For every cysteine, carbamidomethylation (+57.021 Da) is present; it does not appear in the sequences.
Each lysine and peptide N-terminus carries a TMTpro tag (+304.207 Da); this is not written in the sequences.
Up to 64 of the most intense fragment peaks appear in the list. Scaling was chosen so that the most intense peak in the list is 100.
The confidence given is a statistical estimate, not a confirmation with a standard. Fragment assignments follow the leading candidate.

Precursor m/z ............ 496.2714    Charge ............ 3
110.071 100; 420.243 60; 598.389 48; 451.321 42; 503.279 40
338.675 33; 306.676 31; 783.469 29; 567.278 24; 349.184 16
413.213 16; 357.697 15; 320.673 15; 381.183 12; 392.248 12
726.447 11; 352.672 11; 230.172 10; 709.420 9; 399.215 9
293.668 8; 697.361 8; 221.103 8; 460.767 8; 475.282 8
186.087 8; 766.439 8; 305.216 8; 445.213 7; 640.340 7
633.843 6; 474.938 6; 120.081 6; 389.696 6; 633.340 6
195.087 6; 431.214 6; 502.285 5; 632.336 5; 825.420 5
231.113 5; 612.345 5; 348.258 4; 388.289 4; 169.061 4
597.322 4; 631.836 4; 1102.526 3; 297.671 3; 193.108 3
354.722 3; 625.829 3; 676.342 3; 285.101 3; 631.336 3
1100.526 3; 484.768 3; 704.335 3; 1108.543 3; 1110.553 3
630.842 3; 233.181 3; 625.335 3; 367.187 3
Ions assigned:
| m/z | ion |
|---|---|
| 110.071 | imm H |
| 120.081 | imm F |
| 186.087 | internal GQ |
| 195.087 | internal HG |
| 285.101 | internal M[+15.9949]H |
| 305.216 | whole tag |
| 352.672 | b3²⁺ |
| 381.183 | b4²⁺ |
| 392.248 | a1 |
| 420.243 | b1 |
| 445.213 | b5²⁺ |
| 451.321 | y1 |
| 460.767 | y5²⁺ |
| 474.938 | precursor-CH4SO³⁺ |
| 503.279 | b2-CH4SO |
| 567.278 | b2 |
| 598.389 | y2 |
| 640.340 | b3-CH4SO |
| 676.342 | a3 |
| 697.361 | b4-CH4SO |
| 704.335 | b3 |
| 709.420 | y3-NH3 |
| 726.447 | y3 |
| 766.439 | y4-NH3 |
| 783.469 | y4 |
| 825.420 | b5-CH4SO |
Call: DM[+15.9949]HGQFK
Est. probability: 0.99
Mods: oxidation on M2
Theoretical neutral mass: 1485.7895 Da
Matched intensity: 64%
Source protein: Protein transport protein Sec23A (SEC23A, Q15436)
Taxon: Homo sapiens

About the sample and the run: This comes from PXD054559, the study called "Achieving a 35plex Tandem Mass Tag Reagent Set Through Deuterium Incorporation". Source species: Homo sapiens. The sample: material: cells. The enzyme used for digestion was trypsin. The data were collected using HCD fragmentation.